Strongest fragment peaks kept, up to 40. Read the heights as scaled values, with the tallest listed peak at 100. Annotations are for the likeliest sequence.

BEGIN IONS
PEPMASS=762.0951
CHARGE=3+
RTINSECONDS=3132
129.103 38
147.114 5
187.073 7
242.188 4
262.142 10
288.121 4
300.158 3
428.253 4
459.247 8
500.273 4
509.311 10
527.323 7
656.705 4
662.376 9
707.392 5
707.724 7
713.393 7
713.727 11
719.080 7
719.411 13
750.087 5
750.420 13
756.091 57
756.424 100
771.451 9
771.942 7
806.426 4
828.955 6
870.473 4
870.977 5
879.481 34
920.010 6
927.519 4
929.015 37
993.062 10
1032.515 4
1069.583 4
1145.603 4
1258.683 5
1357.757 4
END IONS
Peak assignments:
- 147.114: y1 +K
- 262.142: y2 +D
- 459.247: y8++
- 1032.515: y9 +D
- 1145.603: y10 +L
- 1258.683: y11 +L
- 1357.757: y12 +V
- 828.955: y15++ +DAI
- 879.481: y16++ +T
- 929.015: y17++ +V
- 993.062: y18++ +K
- 662.376: y18+++
- 719.080: y20+++ +GL
- 187.073: b2 +EG
- 300.158: b3 +L
- 428.253: b4 +K
- 527.323: b5 +V
- 927.519: b9
- 1069.583: b20++
- 129.103: y1-H2O
- 870.473: y16-H2O++
- 920.010: y17-H2O++
- 509.311: b5-H2O
- 756.091: precursor-H2O+++
- 756.424: precursor-NH3+++
- 242.188: internal LK
- 288.121: internal TDA
- 719.411: y20+++ isotope
- 870.977: y16-H2O++ isotope
Potential peptides:
  EGLKVTDAIVLLDREQGGKDK [99%]
Modified residues: none; Molecular formula: C98H170N28O34; Monoisotopic mass: 2283.2434 Da; Precursor error: +8.8 ppm; Protein: Uridine 5'-monophosphate synthase (UMPS, P11172); Position in protein: 142-162; Protein's organism: Homo sapiens; Observed mass: 2283.263 Da; Order not fixed by the main ion series: D7-I9, R14-K19

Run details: organism=Homo sapiens. The protease used was trypsin. Dissociation method: HCD.